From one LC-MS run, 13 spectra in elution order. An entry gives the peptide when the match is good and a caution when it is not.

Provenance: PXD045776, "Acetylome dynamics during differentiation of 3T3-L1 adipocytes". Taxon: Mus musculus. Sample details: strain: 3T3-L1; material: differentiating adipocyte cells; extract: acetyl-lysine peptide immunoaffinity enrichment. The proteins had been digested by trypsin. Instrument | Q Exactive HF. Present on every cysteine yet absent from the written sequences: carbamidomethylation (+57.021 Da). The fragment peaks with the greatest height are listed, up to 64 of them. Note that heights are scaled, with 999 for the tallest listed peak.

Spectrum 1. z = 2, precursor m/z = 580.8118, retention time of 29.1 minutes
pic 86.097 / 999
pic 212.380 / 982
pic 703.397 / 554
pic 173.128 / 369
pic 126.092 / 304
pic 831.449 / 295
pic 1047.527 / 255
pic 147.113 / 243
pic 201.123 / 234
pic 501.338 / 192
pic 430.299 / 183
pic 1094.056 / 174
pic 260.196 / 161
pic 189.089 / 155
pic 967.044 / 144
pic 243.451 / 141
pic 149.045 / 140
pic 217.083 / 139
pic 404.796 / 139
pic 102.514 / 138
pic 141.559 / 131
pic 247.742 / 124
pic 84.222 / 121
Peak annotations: {"y1": 147.113, "y2": 260.196, "y3": 430.299, "y4": 501.338, "y6": 703.397, "y7": 831.449, "y9": 1047.527, "b2": 201.123, "a2": 173.128, "int(SE)": 217.083, "immonium L/I": 86.097, "immonium K(ac)-NH3": 126.092}
Assignment: ISEQSDAK[Acetyl]LK
Reliability: high
Molecular formula: C49H85N13O19 | Bonds covered: 8 of 9 | Protein: ATP synthase F(1) complex subunit alpha, mitochondrial (Atp5f1a, Q03265) | Order taken from the database: S5-D6

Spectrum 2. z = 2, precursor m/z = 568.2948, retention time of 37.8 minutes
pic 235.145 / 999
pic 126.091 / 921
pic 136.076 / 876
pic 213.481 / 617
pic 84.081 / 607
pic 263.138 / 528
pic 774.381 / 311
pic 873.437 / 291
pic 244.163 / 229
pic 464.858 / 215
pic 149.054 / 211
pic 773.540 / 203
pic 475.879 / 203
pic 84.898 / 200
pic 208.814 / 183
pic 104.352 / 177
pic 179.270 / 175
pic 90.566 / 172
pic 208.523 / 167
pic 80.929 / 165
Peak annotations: {"y2": 244.163, "y6": 774.381, "y7": 873.437, "b2": 263.138, "a2": 235.145, "immonium K-NH3": 84.081, "immonium K(ac)-NH3": 126.091, "immonium Y": 136.076}
Assignment: YVVACK[Acetyl]EPK
Reliability: fairly high
Molecular formula: C51H82N12O15S | Bonds covered: 3 of 8 | Protein: SAGA-associated factor 29 (Sgf29, Q9DA08) | Order taken from the database: Y1-V2, A4-E7, P8-K9

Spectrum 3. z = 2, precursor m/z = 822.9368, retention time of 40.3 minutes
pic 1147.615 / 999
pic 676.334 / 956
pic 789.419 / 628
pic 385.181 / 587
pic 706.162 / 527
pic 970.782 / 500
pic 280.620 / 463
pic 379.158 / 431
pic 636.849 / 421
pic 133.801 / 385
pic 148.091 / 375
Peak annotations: {"y6": 676.334, "y7": 789.419, "y10": 1147.615, "b4": 385.181}
Assignment: AAQNISK[Acetyl]TIATSQNR
Reliability: fairly high
Molecular formula: C67H117N23O25 | Bonds covered: 4 of 14 | Protein: Prohibitin-2 (Phb2, O35129) | Order taken from the database: A1-N4, S6-T8, A10-R15

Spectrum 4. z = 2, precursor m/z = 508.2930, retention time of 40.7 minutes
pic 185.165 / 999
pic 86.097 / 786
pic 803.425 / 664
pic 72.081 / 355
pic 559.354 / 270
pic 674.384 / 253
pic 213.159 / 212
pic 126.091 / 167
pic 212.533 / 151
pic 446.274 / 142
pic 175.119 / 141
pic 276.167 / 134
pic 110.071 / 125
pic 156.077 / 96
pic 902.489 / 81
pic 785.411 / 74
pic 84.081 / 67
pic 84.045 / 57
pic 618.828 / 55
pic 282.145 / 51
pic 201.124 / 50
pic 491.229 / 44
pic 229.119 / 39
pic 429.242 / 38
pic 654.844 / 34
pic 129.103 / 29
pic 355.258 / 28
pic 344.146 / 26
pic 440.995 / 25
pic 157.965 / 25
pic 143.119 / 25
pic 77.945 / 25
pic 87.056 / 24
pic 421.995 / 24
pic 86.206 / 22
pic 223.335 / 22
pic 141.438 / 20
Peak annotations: {"y1": 175.119, "y2": 276.167, "y3": 446.274, "y4": 559.354, "y5": 674.384, "y6": 803.425, "y7": 902.489, "b2": 213.159, "y3-NH3": 429.242, "y6-H2O": 785.411, "a2": 185.165, "int(VE-CO)": 201.124, "int(VE)": 229.119, "int(VED)": 344.146, "immonium V": 72.081, "immonium E-H2O": 84.045, "immonium L/I": 86.097, "immonium K(ac)-NH3": 126.091, "immonium K(ac)": 143.119}
Assignment: LVEDLK[Acetyl]TR
Reliability: high
Molecular formula: C44H78N12O15 | Bonds covered: 7 of 7 | Order taken from the database: none

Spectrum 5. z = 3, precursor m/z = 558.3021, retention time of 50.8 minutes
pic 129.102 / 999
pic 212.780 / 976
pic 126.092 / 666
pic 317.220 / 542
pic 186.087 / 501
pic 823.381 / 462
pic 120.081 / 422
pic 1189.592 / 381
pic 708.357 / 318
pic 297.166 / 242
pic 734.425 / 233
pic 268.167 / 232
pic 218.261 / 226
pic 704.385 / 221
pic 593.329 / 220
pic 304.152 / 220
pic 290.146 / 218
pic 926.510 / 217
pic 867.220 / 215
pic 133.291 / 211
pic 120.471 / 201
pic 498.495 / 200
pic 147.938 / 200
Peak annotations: {"y2": 317.220, "y4": 593.329, "y4++": 297.166, "y5": 708.357, "y6": 823.381, "y10": 1189.592, "b2": 186.087, "y1-H2O": 129.102, "b8-NH3": 734.425, "int(PGL)": 268.167, "immonium F": 120.081, "immonium K(ac)-NH3": 126.092}
Assignment: ANVAKPGLVDDFEK[Acetyl]K
Reliability: fairly high
Molecular formula: C75H121N19O24 | Bonds covered: 6 of 14 | Protein: ATP synthase peripheral stalk subunit d, mitochondrial (Atp5pd, Q9DCX2) | Order taken from the database: A1-N2, V3-K5, P6-V9, F12-E13, K14-K15

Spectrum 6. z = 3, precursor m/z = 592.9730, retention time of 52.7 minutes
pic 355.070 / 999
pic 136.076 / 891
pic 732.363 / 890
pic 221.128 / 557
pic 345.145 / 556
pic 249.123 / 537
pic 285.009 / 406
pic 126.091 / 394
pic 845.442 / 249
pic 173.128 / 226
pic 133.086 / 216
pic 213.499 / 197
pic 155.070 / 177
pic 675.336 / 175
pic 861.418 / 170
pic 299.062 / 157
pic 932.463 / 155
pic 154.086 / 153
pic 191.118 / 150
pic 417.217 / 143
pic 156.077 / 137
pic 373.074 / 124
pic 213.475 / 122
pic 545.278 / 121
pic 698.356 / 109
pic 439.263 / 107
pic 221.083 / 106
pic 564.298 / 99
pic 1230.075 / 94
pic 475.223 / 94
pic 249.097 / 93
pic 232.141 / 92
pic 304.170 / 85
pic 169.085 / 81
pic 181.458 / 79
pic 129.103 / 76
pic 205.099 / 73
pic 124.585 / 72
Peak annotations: {"y2": 232.141, "y4": 475.223, "y6": 675.336, "y7": 732.363, "y8": 845.442, "b6": 698.356, "b7": 861.418, "b8": 932.463, "immonium K(ac)-NH3": 126.091, "immonium Y": 136.076}
Assignment: IGHGYK[Acetyl]YAIGSLNEGR
Reliability: fairly high
Molecular formula: C79H121N23O24 | Bonds covered: 7 of 15 | Protein: Short/branched chain specific acyl-CoA dehydrogenase, mitochondrial (Acadsb, Q9DBL1) | Order taken from the database: I1-K6, S11-L12, N13-E14, G15-R16

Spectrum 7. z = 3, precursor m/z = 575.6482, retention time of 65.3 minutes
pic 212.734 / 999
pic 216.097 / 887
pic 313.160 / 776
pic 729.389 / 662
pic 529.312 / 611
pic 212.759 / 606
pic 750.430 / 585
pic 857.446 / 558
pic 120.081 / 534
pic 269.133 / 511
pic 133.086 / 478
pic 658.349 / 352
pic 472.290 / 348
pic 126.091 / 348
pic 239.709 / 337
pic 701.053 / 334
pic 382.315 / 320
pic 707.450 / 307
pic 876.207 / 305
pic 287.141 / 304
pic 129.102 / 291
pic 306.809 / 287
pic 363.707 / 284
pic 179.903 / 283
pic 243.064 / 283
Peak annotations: {"y4": 472.290, "y5": 529.312, "y6": 658.349, "y7": 729.389, "y8": 857.446, "immonium K(ac)-NH3": 126.091}
Assignment: GQTAVQK[Acetyl]LQAEGLSPR
Reliability: fairly high
Molecular formula: C73H125N23O25 | Bonds covered: 5 of 15 | Protein: Carbonyl reductase [NADPH] 1 (Cbr1, P48758) | Order taken from the database: G1-L8, L13-R16

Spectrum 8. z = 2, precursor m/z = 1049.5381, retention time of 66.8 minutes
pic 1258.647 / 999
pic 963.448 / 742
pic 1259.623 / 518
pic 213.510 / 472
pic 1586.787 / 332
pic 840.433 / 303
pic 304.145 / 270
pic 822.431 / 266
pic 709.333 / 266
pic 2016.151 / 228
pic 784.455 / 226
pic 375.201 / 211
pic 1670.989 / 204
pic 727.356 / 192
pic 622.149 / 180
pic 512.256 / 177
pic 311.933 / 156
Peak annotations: {"y8": 963.448, "y11": 1258.647, "y15": 1586.787, "b3": 375.201, "b4": 512.256, "b7": 727.356, "b8": 840.433, "b7-H2O": 709.333, "b8-H2O": 822.431}
Assignment: FGK[Acetyl]HGGTIPVVPTAEFQDR
Reliability: fairly high
Molecular formula: C95H144N26O28 | Bonds covered: 5 of 18 | Protein: Glutamate dehydrogenase 1, mitochondrial (Glud1, P26443) | Order taken from the database: F1-K3, G5-T7, P9-V11, P12-R19

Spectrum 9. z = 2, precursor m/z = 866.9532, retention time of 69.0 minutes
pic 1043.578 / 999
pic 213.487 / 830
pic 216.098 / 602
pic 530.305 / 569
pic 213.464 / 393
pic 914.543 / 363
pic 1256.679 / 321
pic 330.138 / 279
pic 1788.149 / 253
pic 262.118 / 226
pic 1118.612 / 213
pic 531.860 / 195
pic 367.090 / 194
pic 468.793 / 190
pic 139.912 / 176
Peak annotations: {"y5": 530.305, "y8": 914.543, "y9": 1043.578, "y11": 1256.679, "b2": 216.098, "b3": 330.138, "int(NF)": 262.118}
Assignment: TNNFNVETLK[Acetyl]GQAVR
Reliability: fairly high
Molecular formula: C74H121N23O25 | Bonds covered: 6 of 14 | Order taken from the database: T1-N2, N5-V6, T8-K10, G11-R15

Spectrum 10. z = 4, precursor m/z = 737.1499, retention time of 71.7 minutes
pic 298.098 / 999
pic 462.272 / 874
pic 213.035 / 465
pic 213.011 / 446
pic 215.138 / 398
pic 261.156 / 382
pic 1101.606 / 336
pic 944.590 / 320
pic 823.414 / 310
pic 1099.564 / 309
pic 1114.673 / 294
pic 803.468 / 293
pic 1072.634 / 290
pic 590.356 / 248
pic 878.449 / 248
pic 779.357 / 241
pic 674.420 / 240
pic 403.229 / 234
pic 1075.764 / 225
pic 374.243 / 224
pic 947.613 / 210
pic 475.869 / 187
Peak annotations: {"y4": 462.272, "y5": 590.356, "y8": 944.590, "b2": 215.138}
Assignment: TITVSQDEGVRPSTTMQGLAK[Acetyl]LKPAFK
Reliability: low
Other possibilities: TITVSQDEGVRPSTTMQGLAKLK[Acetyl]PAFK, very low
Localization is not certain.

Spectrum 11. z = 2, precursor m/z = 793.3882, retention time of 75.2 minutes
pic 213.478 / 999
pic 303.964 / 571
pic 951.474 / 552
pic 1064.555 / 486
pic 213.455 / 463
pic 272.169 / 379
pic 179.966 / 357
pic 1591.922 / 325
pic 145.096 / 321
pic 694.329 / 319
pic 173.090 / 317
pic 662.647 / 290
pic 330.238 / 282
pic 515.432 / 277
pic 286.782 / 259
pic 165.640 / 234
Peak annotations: {"y2": 272.169, "y5": 694.329, "y7": 951.474, "y8": 1064.555, "b2": 173.090, "a2": 145.096}
Assignment: TASDFISK[Acetyl]MQYPR
Reliability: fairly high
Molecular formula: C70H108N18O22S | Bonds covered: 5 of 12 | Protein: Gelsolin (Gsn, P13020) | Order taken from the database: T1-A2, S3-F5, S7-K8, M9-Y11, P12-R13

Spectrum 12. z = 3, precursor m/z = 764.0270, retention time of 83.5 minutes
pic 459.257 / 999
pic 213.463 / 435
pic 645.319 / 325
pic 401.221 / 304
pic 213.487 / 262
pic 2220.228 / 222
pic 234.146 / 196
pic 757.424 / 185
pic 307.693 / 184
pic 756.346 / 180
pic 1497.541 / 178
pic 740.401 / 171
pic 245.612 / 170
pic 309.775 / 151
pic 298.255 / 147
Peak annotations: {"y2": 234.146, "y4": 459.257, "y6": 645.319, "b3": 401.221, "y7-NH3": 756.346}
Assignment: MVK[Acetyl]WGLGLDDEGSSQGEPQSK
Reliability: low

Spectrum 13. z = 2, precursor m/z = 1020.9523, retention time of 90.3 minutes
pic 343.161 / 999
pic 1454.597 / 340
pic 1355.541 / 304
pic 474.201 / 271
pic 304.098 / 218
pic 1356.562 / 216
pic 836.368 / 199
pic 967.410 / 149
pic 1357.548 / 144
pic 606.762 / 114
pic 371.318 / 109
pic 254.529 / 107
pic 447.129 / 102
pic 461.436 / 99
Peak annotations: {"y7": 836.368, "y8": 967.410, "y11": 1355.541, "y12": 1454.597, "b3": 343.161, "b4": 474.201}
Assignment: DGK[Acetyl]MIVECVMNNATCTR
Reliability: fairly high
Molecular formula: C80H137N25O29S4 | Bonds covered: 6 of 16 | Protein: Fatty acid-binding protein 5 (Fabp5, Q05816) | Order taken from the database: D1-K3, E7-V9, N11-R17